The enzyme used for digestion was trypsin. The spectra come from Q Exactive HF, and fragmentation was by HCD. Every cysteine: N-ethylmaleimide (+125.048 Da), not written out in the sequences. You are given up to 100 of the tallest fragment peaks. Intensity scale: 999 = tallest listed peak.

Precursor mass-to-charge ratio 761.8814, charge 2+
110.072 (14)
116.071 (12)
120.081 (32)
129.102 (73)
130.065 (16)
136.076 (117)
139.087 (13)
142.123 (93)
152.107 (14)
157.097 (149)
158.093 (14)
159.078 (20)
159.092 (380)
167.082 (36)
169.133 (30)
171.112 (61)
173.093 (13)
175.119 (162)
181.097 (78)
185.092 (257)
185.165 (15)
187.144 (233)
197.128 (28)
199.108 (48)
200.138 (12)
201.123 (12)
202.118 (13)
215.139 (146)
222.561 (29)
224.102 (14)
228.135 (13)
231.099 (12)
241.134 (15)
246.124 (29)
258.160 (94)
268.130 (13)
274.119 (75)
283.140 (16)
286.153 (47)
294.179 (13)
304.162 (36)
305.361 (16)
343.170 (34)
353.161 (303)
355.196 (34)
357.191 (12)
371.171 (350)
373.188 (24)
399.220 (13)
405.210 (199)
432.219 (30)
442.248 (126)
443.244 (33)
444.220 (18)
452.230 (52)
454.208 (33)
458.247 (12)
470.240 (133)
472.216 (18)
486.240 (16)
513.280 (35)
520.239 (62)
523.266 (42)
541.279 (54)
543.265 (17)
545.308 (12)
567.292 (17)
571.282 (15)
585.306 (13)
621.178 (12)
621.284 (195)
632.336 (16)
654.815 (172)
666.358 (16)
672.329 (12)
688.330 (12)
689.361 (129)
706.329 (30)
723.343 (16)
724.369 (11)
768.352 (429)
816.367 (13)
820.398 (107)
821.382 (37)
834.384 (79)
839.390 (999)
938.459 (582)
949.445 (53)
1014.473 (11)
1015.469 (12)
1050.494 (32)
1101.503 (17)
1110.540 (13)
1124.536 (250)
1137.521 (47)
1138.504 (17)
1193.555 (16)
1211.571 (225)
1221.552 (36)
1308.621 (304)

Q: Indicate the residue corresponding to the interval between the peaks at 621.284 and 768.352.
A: A residue mass of 147.068, that of phenylalanine (F), matches the observed gap of 147.068.

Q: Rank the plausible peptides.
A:
1) ITPSWVAFTDTER - 99%

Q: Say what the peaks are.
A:
  120.081 immonium F
  157.097 PS-CO internal
  158.093 y1-NH3
  159.092 immonium W
  167.082 PS-H2O internal
  171.112 VA internal
  175.119 y1
  181.097 TP-H2O internal
  185.092 PS internal
  187.144 a2
  197.128 b2-H2O
  199.108 TP internal
  215.139 b2
  231.099 TE internal
  246.124 SW-CO internal
  274.119 SW internal
  286.153 y2-H2O
  294.179 b3-H2O
  304.162 y2
  353.161 PSW-H2O internal
  357.191 WVA internal
  371.171 PSW internal
  373.188 SWV internal
  399.220 b4
  405.210 y3
  470.240 PSWV internal
  520.239 y4
  541.279 PSWVA internal
  567.292 b5-H2O
  585.306 b5
  621.284 y5
  654.815 y11++
  666.358 b6-H2O
  768.352 y6
  821.382 y7-H2O
  839.390 y7
  938.459 y8
  1124.536 y9
  1193.555 y10-H2O
  1211.571 y10
  1308.621 y11

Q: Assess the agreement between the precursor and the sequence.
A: Error +1.2 ppm vs. calculated m/z 761.8805.